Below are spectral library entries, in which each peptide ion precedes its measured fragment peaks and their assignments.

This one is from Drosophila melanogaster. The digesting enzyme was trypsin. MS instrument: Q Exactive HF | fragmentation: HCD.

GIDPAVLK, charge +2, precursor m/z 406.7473
143.118 | 1.000 a2;
86.097 | 0.443 L/I immonium;
70.066 | 0.227 P immonium;
527.355 | 0.185 y5;
219.923 | 0.176;
171.113 | 0.141 b2;
284.124 | 0.125 internal DPA;
120.081 | 0.113;
383.192 | 0.105 b4;
260.196 | 0.099 y2;
75.056 | 0.099;
268.165 | 0.098 internal PAV;
72.081 | 0.096 V immonium;
147.112 | 0.095 y1;
129.102 | 0.076 y1-18;
175.119 | 0.072;
482.308 | 0.071;
110.072 | 0.067;
84.082 | 0.061 K-17 immonium;
169.097 | 0.058 internal PA;
219.945 | 0.057;
136.076 | 0.052;
288.203 | 0.051;
217.082 | 0.047;
213.135 | 0.045;
130.086 | 0.040 y1-17;
359.265 | 0.040 y3;
381.249 | 0.039 internal PAVL;
323.148 | 0.039;
425.260 | 0.039;
430.302 | 0.024 y4;
642.384 | 0.024 y6;
286.141 | 0.023 b3;
143.131 | 0.021;
143.104 | 0.020;
74.061 | 0.020;
538.348 | 0.020;
355.199 | 0.020 a4;
159.092 | 0.019;
385.258 | 0.018;
249.123 | 0.018;
171.077 | 0.017;
191.117 | 0.016;
185.165 | 0.016;
241.659 | 0.015;
496.280 | 0.015;
170.060 | 0.015;
143.107 | 0.015;
195.088 | 0.015;
294.149 | 0.014;
255.148 | 0.014;
84.045 | 0.014;
398.724 | 0.014;
272.176 | 0.014;
57.482 | 0.013;
213.086 | 0.013 internal DP;
126.154 | 0.013;
422.214 | 0.013;
57.336 | 0.012;
60.045 | 0.012;
67.338 | 0.012;
384.200 | 0.012;
129.066 | 0.012;
197.613 | 0.011
Confidence in the match: 99%

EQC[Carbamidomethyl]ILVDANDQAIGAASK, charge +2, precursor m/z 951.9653
220.084 | 1.000;
1160.556 | 0.892 y12;
400.128 | 0.863 b3-18;
1259.613 | 0.698 y13;
433.240 | 0.627 y5;
1372.709 | 0.487 y14;
513.210 | 0.424 b4-18;
1260.634 | 0.356;
546.326 | 0.341 y6;
418.138 | 0.322 b3;
1045.530 | 0.320 y11;
422.204 | 0.313;
240.098 | 0.306 b2-18;
387.206 | 0.248 internal C[Carbamidomethyl]IL;
258.109 | 0.232 b2;
246.126 | 0.213 internal C[Carbamidomethyl]I-28;
974.475 | 0.202 y10;
626.303 | 0.202 b5-18;
394.206 | 0.187;
274.121 | 0.125 internal C[Carbamidomethyl]I;
305.183 | 0.122 y3;
234.146 | 0.117 y2;
610.335 | 0.115;
1721.312 | 0.109;
440.216 | 0.106;
327.129 | 0.103;
617.358 | 0.095 y7;
309.119 | 0.094;
1721.920 | 0.093;
147.113 | 0.091 y1;
531.221 | 0.091 b4;
1485.769 | 0.089 y15;
745.424 | 0.084 y8;
133.043 | 0.083 C(cam) immonium;
1722.472 | 0.079;
485.224 | 0.078;
919.424 | 0.078;
860.462 | 0.073 y9;
644.307 | 0.072 b5;
557.235 | 0.070;
446.653 | 0.066;
1242.581 | 0.065 y13-17;
486.205 | 0.060;
615.237 | 0.057;
192.112 | 0.056;
630.287 | 0.055;
164.718 | 0.054;
372.131 | 0.053;
175.119 | 0.052;
319.111 | 0.051;
616.816 | 0.051;
133.920 | 0.047
Confidence in the match: 99%

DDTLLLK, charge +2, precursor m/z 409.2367
185.056 | 1.000;
147.113 | 0.872 y1;
88.040 | 0.716 a1;
260.198 | 0.707 y2;
171.076 | 0.591;
86.097 | 0.588 L/I immonium;
203.067 | 0.548 a2;
129.103 | 0.477 y1-18;
130.087 | 0.442 y1-17;
373.280 | 0.399 y3;
215.139 | 0.399 internal TL;
486.364 | 0.368 y4;
573.339 | 0.365;
219.080 | 0.355;
231.062 | 0.345 b2;
587.419 | 0.311 y5;
328.224 | 0.302 internal TLL;
84.081 | 0.233 K-17 immonium;
74.061 | 0.203 T immonium;
227.175 | 0.193 internal LL;
401.287 | 0.183;
332.109 | 0.153 b3;
187.145 | 0.103 internal TL-28;
59.468 | 0.100;
59.432 | 0.098;
57.169 | 0.097;
57.202 | 0.096;
427.182 | 0.094 b4-18;
175.120 | 0.094;
57.146 | 0.082;
59.407 | 0.081;
57.233 | 0.076;
199.180 | 0.072 internal LL-28;
59.402 | 0.072;
242.184 | 0.071 y2-18;
312.154 | 0.070;
61.832 | 0.070;
64.342 | 0.069;
59.500 | 0.067;
59.421 | 0.067;
57.159 | 0.066;
61.842 | 0.066;
57.136 | 0.065;
64.381 | 0.065;
761.069 | 0.064;
59.398 | 0.064;
61.870 | 0.064;
64.372 | 0.063;
70.030 | 0.062;
314.100 | 0.062 b3-18;
302.745 | 0.062;
57.199 | 0.060;
64.356 | 0.059;
159.076 | 0.059;
67.094 | 0.055;
59.449 | 0.054;
274.443 | 0.054;
302.780 | 0.053;
64.353 | 0.052;
61.873 | 0.052;
61.892 | 0.052;
70.065 | 0.052;
64.457 | 0.050;
118.475 | 0.050
Confidence in the match: 98%

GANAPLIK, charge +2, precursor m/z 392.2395
149.024 | 1.000;
101.072 | 0.763 a2;
72.082 | 0.449;
86.097 | 0.335 L/I immonium;
129.066 | 0.304 b2;
147.113 | 0.261 y1;
314.196 | 0.257;
470.334 | 0.250 y4;
102.092 | 0.220;
87.056 | 0.205 N immonium;
71.086 | 0.172;
129.102 | 0.166 y1-18;
211.145 | 0.158;
260.197 | 0.156 y2;
167.034 | 0.153;
130.087 | 0.146 y1-17;
70.066 | 0.124 P immonium;
136.076 | 0.120;
84.082 | 0.117 K-17 immonium;
57.071 | 0.113;
219.458 | 0.111;
219.431 | 0.091;
324.229 | 0.086 internal PLI;
541.376 | 0.080 y5;
186.087 | 0.078;
244.166 | 0.069;
243.108 | 0.069 b3;
158.093 | 0.065;
379.198 | 0.064;
120.081 | 0.059;
396.224 | 0.059 internal NAPL;
157.098 | 0.058;
183.149 | 0.051;
373.281 | 0.050 y3;
152.144 | 0.049;
235.671 | 0.047 y4^2;
655.414 | 0.046 y6;
283.140 | 0.046 internal NAP;
282.181 | 0.044 internal APL;
175.119 | 0.042;
55.313 | 0.040;
384.630 | 0.039;
55.055 | 0.039;
55.197 | 0.038;
110.072 | 0.037;
57.396 | 0.037;
59.766 | 0.036;
57.445 | 0.036;
62.175 | 0.033;
55.210 | 0.032;
55.282 | 0.025;
57.488 | 0.025;
55.266 | 0.025;
55.180 | 0.024;
55.263 | 0.024;
266.113 | 0.024;
55.284 | 0.024;
59.714 | 0.023;
57.517 | 0.023;
55.257 | 0.023;
57.475 | 0.023;
62.230 | 0.023;
57.501 | 0.021;
57.504 | 0.020
Confidence in the match: 99%